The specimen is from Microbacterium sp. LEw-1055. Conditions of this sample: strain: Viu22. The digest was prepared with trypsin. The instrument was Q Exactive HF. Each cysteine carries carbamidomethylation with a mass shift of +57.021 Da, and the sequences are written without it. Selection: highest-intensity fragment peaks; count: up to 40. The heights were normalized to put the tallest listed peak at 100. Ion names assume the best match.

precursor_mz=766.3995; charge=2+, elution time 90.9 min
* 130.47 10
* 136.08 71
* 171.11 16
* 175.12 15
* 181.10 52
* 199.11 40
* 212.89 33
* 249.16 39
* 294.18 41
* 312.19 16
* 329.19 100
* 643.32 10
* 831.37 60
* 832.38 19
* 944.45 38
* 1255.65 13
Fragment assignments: 136.08: Y immonium, 171.11: int LG, 175.12: y1, 181.10: int PT-H2O, 199.11: int PT, 249.16: a2, 294.18: int LPT-H2O, 312.19: int LPT, 329.19: y3, 643.32: y7, 831.37: y9, 944.45: y10, 1255.65: y13
Best match: YLPTLLGMAGADGPR (90%)
Calculated mass: 1530.7864 Da | Bond coverage: 6 of 14 | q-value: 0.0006 | Residues the ladder does not order: Y1-L2, P3-L5, G7-M8, A9-D12, G13-P14